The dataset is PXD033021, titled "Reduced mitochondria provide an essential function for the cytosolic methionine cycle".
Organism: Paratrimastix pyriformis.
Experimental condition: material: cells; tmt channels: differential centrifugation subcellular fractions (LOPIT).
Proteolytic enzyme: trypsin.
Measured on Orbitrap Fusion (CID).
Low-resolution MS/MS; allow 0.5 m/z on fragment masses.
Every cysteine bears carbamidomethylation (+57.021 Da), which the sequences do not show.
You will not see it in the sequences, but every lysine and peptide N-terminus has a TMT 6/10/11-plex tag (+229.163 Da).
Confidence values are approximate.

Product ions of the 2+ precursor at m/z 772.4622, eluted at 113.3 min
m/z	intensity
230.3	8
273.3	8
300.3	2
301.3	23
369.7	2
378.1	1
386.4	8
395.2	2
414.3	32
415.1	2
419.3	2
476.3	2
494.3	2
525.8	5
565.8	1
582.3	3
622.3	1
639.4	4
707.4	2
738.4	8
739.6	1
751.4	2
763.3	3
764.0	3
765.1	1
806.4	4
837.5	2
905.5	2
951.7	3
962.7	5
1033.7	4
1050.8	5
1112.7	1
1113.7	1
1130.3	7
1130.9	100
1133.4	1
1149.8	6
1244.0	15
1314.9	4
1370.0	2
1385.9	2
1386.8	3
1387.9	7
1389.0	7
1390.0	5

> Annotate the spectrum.
273.3 a1, 301.3 b1, 386.4 a2, 395.2 y3, 414.3 b2, 415.1 b2 isotope, 582.3 b4, 639.4 b5, 707.4 y6, 738.4 b6, 806.4 y7, 837.5 b7, 951.7 b8, 962.7 y9, 1050.8 b9, 1130.9 y11, 1149.8 b10, 1244.0 y12

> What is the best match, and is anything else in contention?
ALPAGVVNVVYGR
How sure: near certain, 99%

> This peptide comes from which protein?
Succinate-semialdehyde dehydrogenase, mitochondrial (PAPYR_4398, A0ABQ8UMG2), residues 248 to 260.